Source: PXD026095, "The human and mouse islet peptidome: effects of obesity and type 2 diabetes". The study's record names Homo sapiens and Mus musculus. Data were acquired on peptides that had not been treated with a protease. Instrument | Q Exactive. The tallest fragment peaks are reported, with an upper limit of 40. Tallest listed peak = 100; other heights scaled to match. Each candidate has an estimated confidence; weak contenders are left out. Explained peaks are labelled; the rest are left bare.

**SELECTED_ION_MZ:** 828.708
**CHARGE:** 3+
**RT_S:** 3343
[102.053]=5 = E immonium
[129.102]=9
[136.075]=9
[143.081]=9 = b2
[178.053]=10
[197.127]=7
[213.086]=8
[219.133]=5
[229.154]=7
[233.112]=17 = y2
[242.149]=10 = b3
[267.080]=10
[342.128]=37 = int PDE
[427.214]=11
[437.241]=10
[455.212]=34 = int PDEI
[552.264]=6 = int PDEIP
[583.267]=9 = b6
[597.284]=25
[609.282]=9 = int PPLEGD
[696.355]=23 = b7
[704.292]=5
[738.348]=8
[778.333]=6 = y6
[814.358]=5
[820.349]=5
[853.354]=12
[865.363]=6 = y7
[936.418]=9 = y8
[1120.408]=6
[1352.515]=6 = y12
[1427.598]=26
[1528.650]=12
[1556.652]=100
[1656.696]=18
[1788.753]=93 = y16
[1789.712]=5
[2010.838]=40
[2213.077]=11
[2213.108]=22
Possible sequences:
- AAVPDEIPPLEGDEDASRMEEVD [probable]
Elemental formula: C103H162N26O43S
Calculated monoisotopic mass: 2483.1010 Da
Order not shown by the fragments: P4-E6, P8-E11, G12-D15, R18-E21, V22-D23